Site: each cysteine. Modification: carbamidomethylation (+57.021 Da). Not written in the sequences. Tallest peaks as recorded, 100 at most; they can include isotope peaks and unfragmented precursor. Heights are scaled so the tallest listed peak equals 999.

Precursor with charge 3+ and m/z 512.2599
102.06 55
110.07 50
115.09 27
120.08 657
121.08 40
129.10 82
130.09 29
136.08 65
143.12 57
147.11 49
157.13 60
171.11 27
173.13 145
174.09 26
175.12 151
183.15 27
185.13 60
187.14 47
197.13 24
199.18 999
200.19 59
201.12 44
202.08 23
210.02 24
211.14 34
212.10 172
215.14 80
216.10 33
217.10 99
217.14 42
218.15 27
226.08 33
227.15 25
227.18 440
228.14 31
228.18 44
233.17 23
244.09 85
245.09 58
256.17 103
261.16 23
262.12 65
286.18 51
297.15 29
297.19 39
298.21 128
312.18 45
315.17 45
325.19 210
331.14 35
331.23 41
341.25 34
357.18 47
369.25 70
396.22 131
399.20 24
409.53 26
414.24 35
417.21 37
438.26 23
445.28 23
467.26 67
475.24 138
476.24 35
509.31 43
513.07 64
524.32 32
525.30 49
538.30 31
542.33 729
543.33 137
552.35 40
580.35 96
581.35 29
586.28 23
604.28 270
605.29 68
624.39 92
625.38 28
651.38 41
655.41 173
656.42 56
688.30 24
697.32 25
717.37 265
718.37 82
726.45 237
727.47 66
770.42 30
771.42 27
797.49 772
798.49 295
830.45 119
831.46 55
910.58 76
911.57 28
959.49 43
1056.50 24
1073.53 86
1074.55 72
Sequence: FNSINELIEYHR (99%)
Modified residues: none
Elemental formula: C69H103N19O21
Calculated monoisotopic mass: 1533.7576 Da
Precursor mass error: +0.2 ppm
Explained intensity: 25%
Cleavages seen: 9 of 11
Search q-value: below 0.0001
Protein: Growth factor receptor-bound protein 2 (DPMN_030915, A0A9D4RHJ1)
Location: 131-142
Precursor neutral mass: 1533.758 Da
Peaks accounted for: 102.06 [imm. E], 110.07 [imm. H], 120.08 [imm. F], 121.08 [imm. F isotope], 136.08 [imm. Y], 175.12 [y1], 245.09 [b2-NH3], 262.12 [b2], 297.15 [internal-NSI-H2O], 312.18 [y2], 315.17 [internal-NSI], 331.14 [b3-H2O], 357.18 [internal-INE], 475.24 [y3], 476.24 [y3 isotope], 586.28 [y4-H2O], 604.28 [y4], 605.29 [y4 isotope], 688.30 [b6-NH3], 717.37 [y5], 718.37 [y5 isotope], 830.45 [y6], 959.49 [y7], 1056.50 [y8-NH3], 1073.53 [y8]

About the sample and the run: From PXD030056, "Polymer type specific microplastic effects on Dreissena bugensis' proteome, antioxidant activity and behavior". Sample organism: Dreissena rostriformis bugensis. Conditions of this sample: material: digestive gland. Enzyme used for proteolysis: trypsin. Run on Q Exactive HF-X.